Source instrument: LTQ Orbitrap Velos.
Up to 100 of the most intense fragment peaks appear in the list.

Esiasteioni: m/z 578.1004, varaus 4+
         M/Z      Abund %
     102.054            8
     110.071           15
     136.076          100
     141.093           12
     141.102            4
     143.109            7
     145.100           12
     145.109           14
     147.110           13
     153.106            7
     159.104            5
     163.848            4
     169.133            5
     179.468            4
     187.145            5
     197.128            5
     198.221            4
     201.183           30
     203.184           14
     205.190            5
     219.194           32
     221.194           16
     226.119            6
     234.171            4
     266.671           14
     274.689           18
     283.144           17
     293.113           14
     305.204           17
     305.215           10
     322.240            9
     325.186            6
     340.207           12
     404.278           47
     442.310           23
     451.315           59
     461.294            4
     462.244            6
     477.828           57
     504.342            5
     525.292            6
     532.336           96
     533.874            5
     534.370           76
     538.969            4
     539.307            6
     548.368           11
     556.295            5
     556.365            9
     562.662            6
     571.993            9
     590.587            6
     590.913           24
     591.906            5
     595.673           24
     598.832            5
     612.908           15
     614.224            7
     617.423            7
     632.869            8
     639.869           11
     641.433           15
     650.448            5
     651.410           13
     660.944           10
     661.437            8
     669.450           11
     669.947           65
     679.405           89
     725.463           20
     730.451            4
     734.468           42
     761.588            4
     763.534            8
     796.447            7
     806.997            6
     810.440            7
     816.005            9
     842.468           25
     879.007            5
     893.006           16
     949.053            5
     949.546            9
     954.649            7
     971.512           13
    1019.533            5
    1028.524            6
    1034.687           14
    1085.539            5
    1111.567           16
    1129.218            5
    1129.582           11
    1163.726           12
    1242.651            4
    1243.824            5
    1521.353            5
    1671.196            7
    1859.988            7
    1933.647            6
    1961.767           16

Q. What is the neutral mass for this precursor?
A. The value is 2308.372 Da, the product of (m/z − 1.00728) and 4.

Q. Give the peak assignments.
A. y1 +K(itraq8) 451.315 | y2^2+ +K(itraq8) 442.310 | y3 +A 954.649 | y3^2+ 477.828 | y4^2+ +I 534.370 | y5^2+ +I 590.913 | y6^2+ +T 641.433 | y7^2+ +G 669.947 | y8^2+ +E 734.468 | y9^2+ +Y 816.005 | b1 +(itraq8)-V 404.278 | b2 +Q 532.336 | b3 +F 679.405 | b4 +Y 842.468 | b5 +E 971.512 | b6 +G 1028.524 | b7 +T 1129.582 | b8 +I 1242.651 | y7-H2O^2+ 660.944 | y7-NH3^2+ 661.437 | y8-H2O^2+ 725.463 | y9-H2O^2+ 806.997 | b7-H2O 1111.567 | a2 504.342 | a3 651.410 | int YE 293.113 | int IAK(itraq8) 617.423 | imm E 102.054 | imm Y 136.076 | whole tag 305.215

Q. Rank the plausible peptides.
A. (itraq8)-VQFYEGTIIAK(itraq8)K(itraq8) (secure)

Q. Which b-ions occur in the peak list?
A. b1, b2, b3, b4, b5, b6, b7 and b8.

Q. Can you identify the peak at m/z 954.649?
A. m/z: 954.649 | Ion: y3 | Description: the last 3 residues (AKK), charge 1+

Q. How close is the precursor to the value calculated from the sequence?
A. The mass error is -8.6 ppm, as the calculated m/z is 578.1053.